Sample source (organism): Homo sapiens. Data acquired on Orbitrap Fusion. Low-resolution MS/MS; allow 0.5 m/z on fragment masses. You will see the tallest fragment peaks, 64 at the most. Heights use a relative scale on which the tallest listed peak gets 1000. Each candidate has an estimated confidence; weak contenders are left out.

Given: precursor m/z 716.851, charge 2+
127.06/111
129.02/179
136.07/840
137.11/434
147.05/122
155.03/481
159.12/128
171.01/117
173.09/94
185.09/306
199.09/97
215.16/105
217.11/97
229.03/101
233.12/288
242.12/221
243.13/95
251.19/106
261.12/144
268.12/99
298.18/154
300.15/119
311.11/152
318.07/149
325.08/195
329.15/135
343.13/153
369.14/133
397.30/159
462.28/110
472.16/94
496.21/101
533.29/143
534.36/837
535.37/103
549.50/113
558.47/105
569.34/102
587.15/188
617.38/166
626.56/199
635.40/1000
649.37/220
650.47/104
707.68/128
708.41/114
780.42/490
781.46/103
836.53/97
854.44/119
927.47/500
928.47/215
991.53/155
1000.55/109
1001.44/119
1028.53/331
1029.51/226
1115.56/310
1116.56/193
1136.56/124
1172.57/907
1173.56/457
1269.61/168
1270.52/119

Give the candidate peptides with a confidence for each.
YPGSTFMDHVLR(+10), probability 0.99

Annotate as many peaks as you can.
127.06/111 [none]
129.02/179 [none]
136.07/840 [none]
137.11/434 [none]
147.05/122 [none]
155.03/481 [none]
159.12/128 [none]
171.01/117 [none]
173.09/94 [none]
185.09/306 [y1]
199.09/97 [none]
215.16/105 [none]
217.11/97 [none]
229.03/101 [none]
233.12/288 [a2]
242.12/221 [none]
243.13/95 [none]
251.19/106 [none]
261.12/144 [b2]
268.12/99 [none]
298.18/154 [y2]
300.15/119 [b3-H2O]
311.11/152 [none]
318.07/149 [b3]
325.08/195 [none]
329.15/135 [none]
343.13/153 [none]
369.14/133 [none]
397.30/159 [y3]
462.28/110 [none]
472.16/94 [none]
496.21/101 [none]
533.29/143 [none]
534.36/837 [y4]
535.37/103 [y4 M+1]
549.50/113 [none]
558.47/105 [y9++]
569.34/102 [none]
587.15/188 [none]
617.38/166 [none]
626.56/199 [none]
635.40/1000 [y11++]
649.37/220 [y5]
650.47/104 [y5 M+1]
707.68/128 [none]
708.41/114 [none]
780.42/490 [y6]
781.46/103 [y6 M+1]
836.53/97 [none]
854.44/119 [none]
927.47/500 [y7]
928.47/215 [y7 M+1]
991.53/155 [none]
1000.55/109 [none]
1001.44/119 [none]
1028.53/331 [y8]
1029.51/226 [y8 M+1]
1115.56/310 [y9]
1116.56/193 [y9 M+1]
1136.56/124 [none]
1172.57/907 [y10]
1173.56/457 [y10 M+1]
1269.61/168 [y11]
1270.52/119 [y11 M+1]